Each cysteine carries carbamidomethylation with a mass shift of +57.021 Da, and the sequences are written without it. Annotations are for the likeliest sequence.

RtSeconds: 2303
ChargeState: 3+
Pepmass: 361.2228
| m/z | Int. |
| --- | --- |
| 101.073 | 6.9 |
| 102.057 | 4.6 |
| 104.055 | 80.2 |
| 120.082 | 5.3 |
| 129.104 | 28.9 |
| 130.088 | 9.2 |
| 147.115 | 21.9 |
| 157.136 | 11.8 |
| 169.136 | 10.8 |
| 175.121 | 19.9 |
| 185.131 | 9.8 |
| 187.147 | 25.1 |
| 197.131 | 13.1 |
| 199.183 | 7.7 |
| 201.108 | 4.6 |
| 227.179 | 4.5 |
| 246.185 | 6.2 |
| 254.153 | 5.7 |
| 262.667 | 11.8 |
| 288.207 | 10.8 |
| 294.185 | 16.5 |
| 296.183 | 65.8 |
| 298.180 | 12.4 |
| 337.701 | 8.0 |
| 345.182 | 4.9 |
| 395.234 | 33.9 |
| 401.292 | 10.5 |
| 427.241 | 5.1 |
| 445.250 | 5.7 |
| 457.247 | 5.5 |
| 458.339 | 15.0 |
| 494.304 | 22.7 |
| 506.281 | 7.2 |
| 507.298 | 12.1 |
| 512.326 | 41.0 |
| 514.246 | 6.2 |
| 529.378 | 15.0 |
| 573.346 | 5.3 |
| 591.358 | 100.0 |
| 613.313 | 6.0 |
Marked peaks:
imm Q	101.073
imm E	102.057
y1	175.121
y2	288.207
y3	401.292
b4	457.247
y4	512.326
Putative IDs:
- AKQELE(-18.01)LIR (0.90)
Chemical formula: C48H84N14O14; Calculated mass: 1080.6291 Da; Precursor mass error: +16.1 ppm; Intensity explained: 14%; Bonds covered: 5 of 8; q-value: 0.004; Source protein: Phosphoenolpyruvate-protein phosphotransferase (ptsP, A0AAW9K5H8); Location: 51-59; Order not fixed by the main ion series: A1-E4

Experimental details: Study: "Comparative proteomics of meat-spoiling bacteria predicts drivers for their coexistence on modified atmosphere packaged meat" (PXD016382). Experimental condition: material: bacterial cells; medium: meat simulation medium; time: exponential growth phase. The protease here was trypsin. Spectra were recorded on Q Exactive HF-X using HCD fragmentation.